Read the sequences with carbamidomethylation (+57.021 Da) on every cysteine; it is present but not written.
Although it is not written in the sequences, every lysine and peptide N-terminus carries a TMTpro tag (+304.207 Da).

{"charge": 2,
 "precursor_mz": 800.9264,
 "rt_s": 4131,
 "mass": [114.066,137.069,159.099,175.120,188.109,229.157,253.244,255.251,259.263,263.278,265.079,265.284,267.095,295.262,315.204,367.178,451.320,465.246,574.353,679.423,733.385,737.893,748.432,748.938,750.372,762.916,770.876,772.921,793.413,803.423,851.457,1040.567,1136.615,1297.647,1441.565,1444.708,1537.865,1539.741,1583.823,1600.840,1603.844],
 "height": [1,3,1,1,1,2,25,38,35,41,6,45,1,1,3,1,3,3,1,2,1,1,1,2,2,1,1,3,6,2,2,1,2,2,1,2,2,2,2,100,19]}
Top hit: CPSTGDDLK [90%]
PTMs: only the fixed ones; Theoretical neutral mass: 1599.8424 Da; Precursor error: -2.6 ppm; Intensity explained: 30%; Bond coverage: 4 of 8; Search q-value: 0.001; Precursor neutral mass: 1599.838 Da; Stretches of unproven order: P2-T4, G5-D6, D7-L8
Peaks accounted for: y1 451.320; b1 465.246; y3 679.423; b4 750.372; y8 1136.615; parent 1600.840

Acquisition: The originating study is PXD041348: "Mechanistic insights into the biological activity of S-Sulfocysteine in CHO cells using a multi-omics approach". The sample analysed here came from Cricetulus griseus. The study examines how S-sulfocysteine, a cysteine derivative used in feeds, is taken up and metabolized by antibody-producing CHO-K1 GS cells during a fed-batch process. Cells fed cysteine or S-sulfocysteine were sampled over culture days for metabolomics and TMT-based proteomics. These runs are high-pH fractions of one TMT-multiplexed day-10 proteome sample. Cleaved with trypsin. Recorded on timsTOF Pro.